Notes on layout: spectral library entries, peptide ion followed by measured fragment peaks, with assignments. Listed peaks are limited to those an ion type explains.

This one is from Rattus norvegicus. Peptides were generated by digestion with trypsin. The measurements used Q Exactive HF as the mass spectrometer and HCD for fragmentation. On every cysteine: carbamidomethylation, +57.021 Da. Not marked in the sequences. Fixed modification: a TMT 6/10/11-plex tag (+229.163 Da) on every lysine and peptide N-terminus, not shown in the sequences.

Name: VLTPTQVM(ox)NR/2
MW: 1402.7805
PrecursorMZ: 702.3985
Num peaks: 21
175.119 4 y1
230.171 15 cleaved tag
272.137 3 y2-NH3
289.162 2 y2
301.245 10 a1
329.239 16 b1
442.324 10 b2
515.376 1 a3
543.372 11 b3
670.400 100 prec-CH4SO++
693.398 1 prec-H2O++
741.473 2 b5
797.432 5 y7-CH4SO
861.427 4 y7
869.532 4 b6
898.476 4 y8-CH4SO
940.606 6 a7
962.471 3 y8
968.595 3 b7
1011.562 7 y9-CH4SO
1075.564 4 y9
Match confidence: high

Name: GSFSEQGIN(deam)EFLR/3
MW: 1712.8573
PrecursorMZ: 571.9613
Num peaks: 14
101.072 33 immonium Q
102.056 33 immonium E
120.081 97 immonium F
175.119 24 y1
230.171 100 cleaved tag
374.223 14 b2
521.295 31 b3
564.316 46 y4
590.308 28 b4-H2O
608.327 31 b4
679.340 79 y5
737.369 28 b5
849.446 30 y7
922.448 25 b7
Match confidence: high